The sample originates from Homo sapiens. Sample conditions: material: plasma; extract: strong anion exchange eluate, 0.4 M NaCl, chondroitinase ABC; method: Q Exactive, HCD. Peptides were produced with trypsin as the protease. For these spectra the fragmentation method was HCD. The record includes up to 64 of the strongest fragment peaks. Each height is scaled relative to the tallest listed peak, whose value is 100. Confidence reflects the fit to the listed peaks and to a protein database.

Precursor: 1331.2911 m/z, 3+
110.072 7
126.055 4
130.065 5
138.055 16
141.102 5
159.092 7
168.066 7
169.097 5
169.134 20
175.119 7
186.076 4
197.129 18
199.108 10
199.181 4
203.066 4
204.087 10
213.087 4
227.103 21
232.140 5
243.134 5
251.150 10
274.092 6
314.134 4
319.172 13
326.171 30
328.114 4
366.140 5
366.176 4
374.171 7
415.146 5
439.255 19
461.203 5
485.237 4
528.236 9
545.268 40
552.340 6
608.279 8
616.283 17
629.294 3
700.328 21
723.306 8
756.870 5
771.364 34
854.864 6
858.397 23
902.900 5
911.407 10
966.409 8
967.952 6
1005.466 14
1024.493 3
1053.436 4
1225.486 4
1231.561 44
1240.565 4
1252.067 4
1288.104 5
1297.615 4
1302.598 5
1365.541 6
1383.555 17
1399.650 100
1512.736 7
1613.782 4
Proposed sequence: LHDNQN[Deamidated]GWSGDSAPVELILSDETLPAPEFSPEPESGR [98%]
Modifications: deamidation on N6 | Share of listed intensity explained: 87% | Species: Homo sapiens
Annotation: 110.072 is imm(H); 141.102 is int AP-CO; 159.092 is imm(W); 169.097 is int AP; 169.134 is int PV-CO; 175.119 is y_1+; 197.129 is int PV; 199.108 is int PE-CO; 203.066 is int DS; 227.103 is int PE; 232.140 is y_2+; 243.134 is int EL; 251.150 is b_2+; 314.134 is int SPE; 319.172 is y_3+; 326.171 is int PVE; 366.176 is b_3+; 374.171 is int PEF; 439.255 is int PVEL; 461.203 is int PEFS; 545.268 is y_5+; 552.340 is int PVELI; 608.279 is b_5+; 616.283 is y_11++; 629.294 is int PAPEFS; 700.328 is y_13++; 723.306 is b_6+; 756.870 is y_14++; 771.364 is y_7+; 854.864 is b_16++; 858.397 is y_8+; 902.900 is b_17-NH3++; 911.407 is b_17++; 966.409 is b_8+; 967.952 is b_18++; 1005.466 is y_9+; 1024.493 is b_19++; 1053.436 is b_9+; 1225.486 is b_11+; 1231.561 is y_11+; 1240.565 is b_23++; 1288.104 is b_24-H2O++; 1302.598 is y_12+; 1365.541 is b_13-H2O+; 1383.555 is b_13+; 1399.650 is y_13+; 1512.736 is y_14+; 1613.782 is y_15+